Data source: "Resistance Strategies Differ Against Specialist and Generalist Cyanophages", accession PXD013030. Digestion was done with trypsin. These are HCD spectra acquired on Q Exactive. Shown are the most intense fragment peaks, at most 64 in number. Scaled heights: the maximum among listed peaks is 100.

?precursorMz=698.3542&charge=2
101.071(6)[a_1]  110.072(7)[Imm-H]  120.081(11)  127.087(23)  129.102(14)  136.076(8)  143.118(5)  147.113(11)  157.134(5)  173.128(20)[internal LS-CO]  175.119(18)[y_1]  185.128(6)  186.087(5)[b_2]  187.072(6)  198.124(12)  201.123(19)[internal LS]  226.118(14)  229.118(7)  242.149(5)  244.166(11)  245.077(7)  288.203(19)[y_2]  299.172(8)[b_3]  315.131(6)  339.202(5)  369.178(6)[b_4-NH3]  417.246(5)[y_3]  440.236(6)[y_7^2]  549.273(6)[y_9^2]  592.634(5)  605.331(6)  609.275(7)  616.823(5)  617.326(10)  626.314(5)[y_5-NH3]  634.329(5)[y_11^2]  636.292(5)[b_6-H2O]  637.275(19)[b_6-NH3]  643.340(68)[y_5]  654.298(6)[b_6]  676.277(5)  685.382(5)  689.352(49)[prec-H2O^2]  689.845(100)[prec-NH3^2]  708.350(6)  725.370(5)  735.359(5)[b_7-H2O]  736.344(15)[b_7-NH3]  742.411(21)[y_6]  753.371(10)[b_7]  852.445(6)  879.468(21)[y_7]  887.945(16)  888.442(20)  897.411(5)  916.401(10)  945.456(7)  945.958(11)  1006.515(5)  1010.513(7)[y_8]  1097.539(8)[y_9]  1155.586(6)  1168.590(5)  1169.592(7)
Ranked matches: {"QGLSMHVPEELR": 0.99}
Modifications: none; Calculated mass: 1394.6976 Da; Precursor error: -2.7 ppm; Matched intensity: 61%; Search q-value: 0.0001; Precursor neutral mass: 1394.694 Da; Residues the ladder does not order: P8-E9